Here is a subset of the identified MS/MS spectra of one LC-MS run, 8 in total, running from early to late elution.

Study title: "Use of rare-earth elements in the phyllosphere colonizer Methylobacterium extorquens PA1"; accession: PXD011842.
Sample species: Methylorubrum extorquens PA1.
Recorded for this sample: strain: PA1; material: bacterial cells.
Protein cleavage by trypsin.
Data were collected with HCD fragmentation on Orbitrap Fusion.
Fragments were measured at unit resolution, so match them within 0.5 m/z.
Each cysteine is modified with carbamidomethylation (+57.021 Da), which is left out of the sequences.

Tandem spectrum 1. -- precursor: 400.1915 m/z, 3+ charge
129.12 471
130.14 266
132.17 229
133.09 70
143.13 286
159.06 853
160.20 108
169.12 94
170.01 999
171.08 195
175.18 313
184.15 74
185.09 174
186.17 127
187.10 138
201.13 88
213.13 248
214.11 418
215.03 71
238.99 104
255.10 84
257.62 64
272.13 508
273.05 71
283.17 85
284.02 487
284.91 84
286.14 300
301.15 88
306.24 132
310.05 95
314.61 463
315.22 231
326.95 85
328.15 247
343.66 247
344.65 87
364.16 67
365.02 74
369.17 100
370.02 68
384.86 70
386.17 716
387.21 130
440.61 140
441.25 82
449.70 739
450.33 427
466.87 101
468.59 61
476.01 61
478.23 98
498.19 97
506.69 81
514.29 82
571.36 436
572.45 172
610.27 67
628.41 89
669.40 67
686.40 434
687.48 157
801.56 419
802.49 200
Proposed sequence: WNPDDGKNPR, 99%
Explained intensity: 47%
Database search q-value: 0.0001
Order not fixed by the main ion series: none
Assigned peaks: 159.06 = imm W | 449.70 = y8²⁺ | 386.17 = y3 | 272.13 = y2 | 314.61 = b5²⁺ | 571.36 = y5 | 686.40 = y6 | 801.56 = y7 | 175.18 = y1 | 286.14 = y5²⁺ | 802.49 = y7 13C | 572.45 = y5 13C | 687.48 = y6 13C | 387.21 = y3 13C | 369.17 = y3-NH3 | 628.41 = b5 | 301.15 = b2 | 283.17 = b2-H2O | 514.29 = y4 | 506.69 = y9²⁺ | 610.27 = b5-H2O | 669.40 = y6-NH3

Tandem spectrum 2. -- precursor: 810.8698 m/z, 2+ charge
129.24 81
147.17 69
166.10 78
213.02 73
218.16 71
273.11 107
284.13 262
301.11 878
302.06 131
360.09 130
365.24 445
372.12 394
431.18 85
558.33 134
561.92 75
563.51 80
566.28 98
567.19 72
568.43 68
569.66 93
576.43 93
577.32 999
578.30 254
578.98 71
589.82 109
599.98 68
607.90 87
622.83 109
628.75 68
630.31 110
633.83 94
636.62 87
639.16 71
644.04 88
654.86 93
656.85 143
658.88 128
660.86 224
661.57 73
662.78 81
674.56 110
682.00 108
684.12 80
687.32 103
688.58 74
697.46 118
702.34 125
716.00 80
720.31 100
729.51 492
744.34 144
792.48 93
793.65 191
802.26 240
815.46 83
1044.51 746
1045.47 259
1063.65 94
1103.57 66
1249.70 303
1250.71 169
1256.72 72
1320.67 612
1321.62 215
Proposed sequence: YHAGEEKNDPDFAK, 99%
Explained intensity: 64%
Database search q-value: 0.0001
Order not fixed by the main ion series: G4-E5, N8-D9, P10-D11
Assigned peaks: 577.32 = y5 | 301.11 = b2 | 1044.51 = b9 | 1320.67 = y12 | 729.51 = y13²⁺ | 365.24 = y3 | 372.12 = b3 | 1249.70 = y11 | 284.13 = b2-NH3 | 1045.47 = b9 13C | 578.30 = y5 13C | 660.86 = y12²⁺ | 1321.62 = y12 13C | 1250.71 = y11 13C | 558.33 = b5 | 702.34 = b12²⁺ | 273.11 = a2 | 687.32 = b6 | 1063.65 = y9 | 815.46 = b7 | 1256.72 = b11 | 218.16 = y2 | 147.17 = y1 | 628.75 = b11²⁺

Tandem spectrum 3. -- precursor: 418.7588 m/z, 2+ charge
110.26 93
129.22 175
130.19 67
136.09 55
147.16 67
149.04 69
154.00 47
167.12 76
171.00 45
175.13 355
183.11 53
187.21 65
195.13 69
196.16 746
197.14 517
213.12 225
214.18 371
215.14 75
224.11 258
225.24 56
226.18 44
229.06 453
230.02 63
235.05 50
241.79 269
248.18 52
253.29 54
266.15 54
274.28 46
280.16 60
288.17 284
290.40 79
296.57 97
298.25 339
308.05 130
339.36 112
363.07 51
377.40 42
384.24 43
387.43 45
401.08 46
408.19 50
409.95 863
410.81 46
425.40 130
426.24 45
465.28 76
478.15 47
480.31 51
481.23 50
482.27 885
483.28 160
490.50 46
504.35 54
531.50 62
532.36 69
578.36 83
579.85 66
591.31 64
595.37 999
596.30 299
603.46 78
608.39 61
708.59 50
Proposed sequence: QILGHLR, 99%
Explained intensity: 55%
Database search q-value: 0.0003
Order not fixed by the main ion series: Q1-I2
Assigned peaks: 595.37 = y5 | 482.27 = y4 | 409.95 = prec-H2O²⁺ | 214.18 = a2 | 175.13 = y1 | 298.25 = y5²⁺ | 596.30 = y5 13C | 288.17 = y2 | 241.79 = y4²⁺ | 224.11 = b2-H2O | 483.28 = y4 13C | 425.40 = y3 | 110.26 = imm H | 578.36 = y5-NH3 | 465.28 = y4-NH3 | 532.36 = b5-NH3 | 408.19 = y3-NH3 | 426.24 = y3 13C | 384.24 = a4

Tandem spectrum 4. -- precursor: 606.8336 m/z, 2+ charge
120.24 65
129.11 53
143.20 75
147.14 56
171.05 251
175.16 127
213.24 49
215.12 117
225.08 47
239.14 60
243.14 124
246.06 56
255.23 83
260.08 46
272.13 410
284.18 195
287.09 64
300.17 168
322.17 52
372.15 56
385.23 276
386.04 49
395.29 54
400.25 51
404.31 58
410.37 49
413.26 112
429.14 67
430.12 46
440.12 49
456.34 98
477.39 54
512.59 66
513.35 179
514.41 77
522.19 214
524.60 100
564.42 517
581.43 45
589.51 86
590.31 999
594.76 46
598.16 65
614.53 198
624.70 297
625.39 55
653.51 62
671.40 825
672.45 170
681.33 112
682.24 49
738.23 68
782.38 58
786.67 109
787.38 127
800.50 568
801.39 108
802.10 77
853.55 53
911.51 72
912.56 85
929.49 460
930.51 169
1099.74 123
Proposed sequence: LGLEEGTQLPR, 99%
Explained intensity: 52%
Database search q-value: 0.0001
Order not fixed by the main ion series: none
Assigned peaks: 671.40 = y6 | 800.50 = y7 | 929.49 = y8 | 272.13 = y2 | 385.23 = y3 | 171.05 = b2 | 614.53 = y5 | 284.18 = b3 | 513.35 = y4 | 672.45 = y6 13C | 930.51 = y8 13C | 175.16 = y1 | 1099.74 = y10 | 413.26 = b4 | 801.39 = y7 13C | 456.34 = y8-H2O²⁺ | 255.23 = y2-NH3 | 514.41 = y4 13C | 143.20 = a2 | 911.51 = y8-H2O | 653.51 = y6-H2O | 782.38 = y7-H2O | 395.29 = b4-H2O | 386.04 = y3 13C | 581.43 = b6-H2O

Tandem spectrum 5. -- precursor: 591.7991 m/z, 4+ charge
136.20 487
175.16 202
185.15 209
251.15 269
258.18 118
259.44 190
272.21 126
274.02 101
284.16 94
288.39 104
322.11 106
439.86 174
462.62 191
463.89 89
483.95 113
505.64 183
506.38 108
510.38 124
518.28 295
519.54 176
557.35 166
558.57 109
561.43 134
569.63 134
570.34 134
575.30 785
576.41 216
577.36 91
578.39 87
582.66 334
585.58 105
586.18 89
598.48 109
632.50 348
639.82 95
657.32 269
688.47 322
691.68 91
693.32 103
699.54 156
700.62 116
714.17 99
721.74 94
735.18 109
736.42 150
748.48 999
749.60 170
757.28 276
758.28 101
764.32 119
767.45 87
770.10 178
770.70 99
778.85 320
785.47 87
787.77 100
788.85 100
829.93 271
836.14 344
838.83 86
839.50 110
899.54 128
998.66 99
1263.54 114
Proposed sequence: LHQATRPGESADYSYLGPVFR, 90%
Explained intensity: 42%
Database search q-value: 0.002
Order not fixed by the main ion series: L1-H2, Q3-D12, P18-V19
Assigned peaks: 748.48 = b14-H2O²⁺ | 575.30 = y5 | 136.20 = imm Y | 632.50 = b12²⁺ | 688.47 = y6 | 518.28 = y4 | 757.28 = b14²⁺ | 251.15 = b2 | 576.41 = y5 13C | 175.16 = y1 | 557.35 = y5-H2O | 1263.54 = b12 | 322.11 = y2 | 288.39 = y5²⁺ | 714.17 = b13²⁺ | 838.83 = b15²⁺

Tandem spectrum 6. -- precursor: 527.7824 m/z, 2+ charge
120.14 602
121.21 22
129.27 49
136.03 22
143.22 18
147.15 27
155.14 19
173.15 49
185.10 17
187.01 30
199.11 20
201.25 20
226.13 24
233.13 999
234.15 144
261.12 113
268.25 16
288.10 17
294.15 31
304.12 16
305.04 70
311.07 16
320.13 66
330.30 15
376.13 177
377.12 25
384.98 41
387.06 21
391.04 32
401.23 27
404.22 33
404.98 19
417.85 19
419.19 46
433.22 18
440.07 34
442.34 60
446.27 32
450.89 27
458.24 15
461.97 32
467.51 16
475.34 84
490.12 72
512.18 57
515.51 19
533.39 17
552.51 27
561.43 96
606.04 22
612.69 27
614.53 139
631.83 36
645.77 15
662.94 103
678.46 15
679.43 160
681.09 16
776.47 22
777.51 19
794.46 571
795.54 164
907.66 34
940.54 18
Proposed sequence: FIDGFVAASK, 99%
Explained intensity: 51%
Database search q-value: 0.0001
Order not fixed by the main ion series: D3-F5, V6-A7, A8-S9
Assigned peaks: 233.13 = a2 | 794.46 = y8 | 376.13 = b3 or y4 | 795.54 = y8 13C | 679.43 = y7 or b6 | 261.12 = b2 | 475.34 = y5 | 305.04 = y3 | 129.27 = y1-H2O | 907.66 = y9 | 147.15 = y1 | 776.47 = y8-H2O

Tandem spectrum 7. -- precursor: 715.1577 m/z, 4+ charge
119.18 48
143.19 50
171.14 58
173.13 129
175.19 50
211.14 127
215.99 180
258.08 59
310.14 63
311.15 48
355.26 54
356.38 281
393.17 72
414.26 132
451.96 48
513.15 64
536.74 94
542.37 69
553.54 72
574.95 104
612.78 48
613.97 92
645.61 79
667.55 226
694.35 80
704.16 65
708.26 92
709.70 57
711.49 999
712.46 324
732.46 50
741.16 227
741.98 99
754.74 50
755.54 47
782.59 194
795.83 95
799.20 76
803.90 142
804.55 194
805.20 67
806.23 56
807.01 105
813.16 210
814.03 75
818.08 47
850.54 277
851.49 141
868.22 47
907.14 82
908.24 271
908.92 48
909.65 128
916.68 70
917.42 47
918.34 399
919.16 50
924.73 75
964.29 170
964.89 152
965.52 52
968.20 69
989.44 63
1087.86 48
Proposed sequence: SLGYVAQNRPGPAITVPLVAAAPTVPAAR, 90%
Explained intensity: 39%
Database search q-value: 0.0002
Order not fixed by the main ion series: S1-G3, V5-R9, P10-V16, P17-L18, P23-V25, P26-A28
Assigned peaks: 711.49 = y7 | 918.34 = b18²⁺ | 712.46 = y7 13C | 356.38 = y7²⁺ | 813.16 = b16²⁺ | 782.59 = y8 | 414.26 = y4 | 173.13 = a2 | 211.14 = b4²⁺ | 924.73 = y10 | 989.44 = b9 | 258.08 = b3 | 175.19 = y1

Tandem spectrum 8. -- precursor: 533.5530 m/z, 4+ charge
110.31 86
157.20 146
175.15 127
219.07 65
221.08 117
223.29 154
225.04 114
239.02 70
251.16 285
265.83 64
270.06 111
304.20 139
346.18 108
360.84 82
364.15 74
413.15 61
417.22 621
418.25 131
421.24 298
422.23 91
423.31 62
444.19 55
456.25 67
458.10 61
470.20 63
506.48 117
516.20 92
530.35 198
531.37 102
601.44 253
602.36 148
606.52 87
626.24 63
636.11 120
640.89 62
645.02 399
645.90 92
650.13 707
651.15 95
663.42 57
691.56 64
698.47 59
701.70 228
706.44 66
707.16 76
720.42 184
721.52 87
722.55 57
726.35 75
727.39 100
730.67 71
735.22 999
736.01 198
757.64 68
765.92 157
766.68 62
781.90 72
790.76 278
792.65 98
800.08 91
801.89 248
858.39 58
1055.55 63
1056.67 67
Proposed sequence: HLLGIEGLSRPDIEALLER, 99%
Explained intensity: 66%
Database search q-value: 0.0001
Order not fixed by the main ion series: H1-L2, I5-E6, P11-D12
Assigned peaks: 735.22 = y13²⁺ | 650.13 = y11²⁺ | 417.22 = y3 | 645.02 = b12²⁺ | 421.24 = b4 | 251.16 = b2 | 601.44 = y5 | 801.89 = b15²⁺ | 701.70 = b13²⁺ | 530.35 = y4 | 720.42 = b7 | 765.92 = b14²⁺ | 157.20 = y1-H2O | 304.20 = y2 | 418.25 = y3 13C | 175.15 = y1 | 636.11 = b12-H2O²⁺ | 346.18 = b3-H2O | 792.65 = b15-H2O²⁺ | 422.23 = b4 13C | 606.52 = y10²⁺ | 721.52 = b7 13C | 360.84 = b7²⁺ | 364.15 = b3 | 706.44 = y12²⁺ | 265.83 = y4²⁺ | 1055.55 = y9 | 640.89 = y11-H2O²⁺ | 663.42 = b6